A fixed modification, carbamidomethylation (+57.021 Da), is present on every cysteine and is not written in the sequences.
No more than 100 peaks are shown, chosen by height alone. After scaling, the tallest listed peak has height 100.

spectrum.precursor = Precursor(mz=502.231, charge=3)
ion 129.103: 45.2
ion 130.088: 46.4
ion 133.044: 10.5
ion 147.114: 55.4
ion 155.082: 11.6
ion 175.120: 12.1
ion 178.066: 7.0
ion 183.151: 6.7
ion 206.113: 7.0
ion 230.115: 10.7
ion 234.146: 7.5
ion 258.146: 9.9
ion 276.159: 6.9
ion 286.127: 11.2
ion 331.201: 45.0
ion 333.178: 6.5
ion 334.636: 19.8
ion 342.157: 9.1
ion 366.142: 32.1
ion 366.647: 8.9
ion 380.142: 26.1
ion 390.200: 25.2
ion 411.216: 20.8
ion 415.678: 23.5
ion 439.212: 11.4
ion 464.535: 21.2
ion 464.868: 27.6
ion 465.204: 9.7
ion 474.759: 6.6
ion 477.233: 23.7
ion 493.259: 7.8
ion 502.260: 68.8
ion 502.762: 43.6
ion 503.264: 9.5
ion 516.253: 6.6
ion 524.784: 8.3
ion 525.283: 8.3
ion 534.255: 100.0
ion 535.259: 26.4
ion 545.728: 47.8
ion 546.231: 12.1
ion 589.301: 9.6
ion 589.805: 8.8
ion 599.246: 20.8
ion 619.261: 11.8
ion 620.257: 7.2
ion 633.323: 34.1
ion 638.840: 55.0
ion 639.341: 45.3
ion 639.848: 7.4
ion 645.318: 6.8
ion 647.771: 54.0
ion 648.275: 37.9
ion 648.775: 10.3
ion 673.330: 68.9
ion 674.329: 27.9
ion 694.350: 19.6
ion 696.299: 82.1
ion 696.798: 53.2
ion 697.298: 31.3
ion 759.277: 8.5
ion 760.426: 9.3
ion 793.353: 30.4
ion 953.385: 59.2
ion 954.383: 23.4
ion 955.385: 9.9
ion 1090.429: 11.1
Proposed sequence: LPGFHCCVGSGGEK
Assignment confidence: 99%
PTMs: only the fixed ones | Formula: C63H97N19O20S2 | Calculated monoisotopic mass: 1503.6599 Da | Matched intensity: 60% | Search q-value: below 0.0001 | Neutral mass: 1503.671 Da | Order not shown by the fragments: none
Explained peaks: y1 at 147.114, y2 at 276.159, y3 at 333.178, y4 at 390.200, y5 at 477.233, y6 at 534.255, y7 at 633.323, y8 at 793.353, y9 at 953.385, y10++ at 545.728, y11++ at 619.261, y12++ at 647.771, y13++ at 696.299, y13+++ at 464.535, y1-H2O at 129.103, y1-NH3 at 130.088, y2-H2O at 258.146, y5-H2O++ at 230.115, a2 at 183.151, internal PG at 155.082, internal GFH at 342.157, internal PGFH at 439.212, internal PGFHC at 599.246, internal PGFHCC at 759.277, Imm-C(cam) at 133.044, y13+++ M+1 at 464.868, y13+++ M+2 at 465.204, y6 M+1 at 535.259, y10++ M+1 at 546.231, y12++ M+1 at 648.275, y12++ M+2 at 648.775, y13++ M+1 at 696.798, y13++ M+2 at 697.298, y9 M+1 at 954.383, y9 M+2 at 955.385

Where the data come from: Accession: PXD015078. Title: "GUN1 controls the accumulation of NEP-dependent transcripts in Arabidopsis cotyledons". The sample was sourced from Arabidopsis thaliana. Sample conditions: strain: Col-0; genotype: wild type; material: seedlings (cotyledons); treatment: lincomycin; time: 6 days after sowing; extract: soluble protein fraction. Proteins were proteolysed with trypsin. MS instrument: Q Exactive.